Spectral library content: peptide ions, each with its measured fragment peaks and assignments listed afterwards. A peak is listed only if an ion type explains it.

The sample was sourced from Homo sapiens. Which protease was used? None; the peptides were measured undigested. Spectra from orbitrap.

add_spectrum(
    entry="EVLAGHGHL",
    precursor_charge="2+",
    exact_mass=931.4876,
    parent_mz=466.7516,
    mz_array=[72.081, 84.045, 86.097, 102.055, 110.072, 201.124, 211.108, 229.119, 269.162, 296.155, 324.192, 326.181, 463.241, 520.263, 591.297, 704.381],
    intensity_array=[100, 20, 76, 11, 22, 59, 14, 45, 13, 6, 12, 14, 4, 12, 37, 34],
    assignment=["imm(V)", "imm(E-H2O)", "imm(L/I)", "a1", "imm(H)", "a2", "b2-H2O", "b2", "y2", "y6(2+)", "b3-H2O", "y3", "y4", "y5", "y6", "y7"]
)
Reliability: 0.99